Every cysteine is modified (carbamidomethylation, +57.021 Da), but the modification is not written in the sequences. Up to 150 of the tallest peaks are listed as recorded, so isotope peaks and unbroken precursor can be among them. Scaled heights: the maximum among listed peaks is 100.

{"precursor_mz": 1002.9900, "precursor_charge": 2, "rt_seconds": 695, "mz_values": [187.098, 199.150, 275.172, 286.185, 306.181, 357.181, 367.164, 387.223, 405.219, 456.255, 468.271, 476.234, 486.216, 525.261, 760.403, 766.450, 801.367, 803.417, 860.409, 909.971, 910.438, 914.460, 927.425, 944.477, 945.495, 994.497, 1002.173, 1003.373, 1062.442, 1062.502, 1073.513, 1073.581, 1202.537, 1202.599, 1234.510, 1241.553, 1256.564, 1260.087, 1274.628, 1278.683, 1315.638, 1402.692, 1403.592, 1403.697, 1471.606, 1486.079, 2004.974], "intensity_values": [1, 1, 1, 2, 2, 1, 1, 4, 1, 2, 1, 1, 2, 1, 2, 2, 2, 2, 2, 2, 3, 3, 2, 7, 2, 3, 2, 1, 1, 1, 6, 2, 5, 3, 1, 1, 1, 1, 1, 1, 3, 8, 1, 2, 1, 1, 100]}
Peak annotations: y(4) = 476.234; y(6) +QR = 760.403; y(8) +PS = 944.477; y(9) +E = 1073.513; y(11) +LE = 1315.638; y(12) +S = 1402.692; y(15)^2 +TSE = 860.409; b(4) = 387.223; b(8) = 803.417; y(14)-17^2 = 801.367; b(9)-18 = 914.460; p = 2004.974; y(12)+i = 1403.697
Best match: SVVTSESLEEPSQREEAK (prob. 90%)
Modified residues: none; Formula: C82H137N23O35; Precursor error: +0.4 ppm; Backbone bonds with an ion: 9 of 17; Measured neutral mass: 2003.965 Da; Order not fixed by the main ion series: S1-V3, S5-E6, P11-S12, Q13-R14, E15-K18

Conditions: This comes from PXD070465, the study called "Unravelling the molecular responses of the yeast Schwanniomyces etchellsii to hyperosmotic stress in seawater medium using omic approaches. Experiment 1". Recorded for this sample: organism: Schwanniomyces etchellsii; strain: CECT 11406; material: yeast cells. Proteolytic enzyme: trypsin. Tandem mass spectra were obtained on TripleTOF 6600+.